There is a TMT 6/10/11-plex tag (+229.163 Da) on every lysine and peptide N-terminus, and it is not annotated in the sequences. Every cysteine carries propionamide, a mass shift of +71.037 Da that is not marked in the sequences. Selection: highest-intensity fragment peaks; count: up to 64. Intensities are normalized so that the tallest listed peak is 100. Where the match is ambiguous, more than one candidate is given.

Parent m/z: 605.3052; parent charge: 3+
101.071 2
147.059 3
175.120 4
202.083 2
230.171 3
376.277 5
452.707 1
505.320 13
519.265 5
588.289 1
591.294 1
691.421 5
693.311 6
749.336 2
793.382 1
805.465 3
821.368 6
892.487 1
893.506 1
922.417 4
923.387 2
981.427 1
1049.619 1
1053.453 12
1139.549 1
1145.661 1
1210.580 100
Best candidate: DSSCQTSNSVEK (confidence 0.99)
Modified residues: only the fixed ones; Chemical formula: C67[13C]8H126N18[15N]2O29S; Monoisotopic mass: 1812.8929 Da; Precursor error: +0.5 ppm; Matched intensity: 27%; Protein match: Breast carcinoma-amplified sequence 1 homolog (Bcas1, Q80YN3); Protein positions: 511-522; Stretches of unproven order: D1-S3, S9-V10
Labelled peaks: y1 = 376.277 | y2 = 505.320 | y4 = 691.421 | y5 = 805.465 | b3 = 519.265 | b4 = 693.311 | b5 = 821.368 | b6 = 922.417 | immonium Q = 101.071 | intact tag = 230.171

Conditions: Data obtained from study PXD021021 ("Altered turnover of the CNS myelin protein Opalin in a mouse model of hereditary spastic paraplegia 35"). Sample source (organism): Mus musculus. The sample: material: brain myelin; mixed conditions: wild type and FA2H knockout at 6, 13 and 17 months. The protease here was trypsin. Acquired on LTQ Orbitrap Velos. Multiply charged fragments may be listed at their singly charged m/z, since the data were charge-deconvoluted.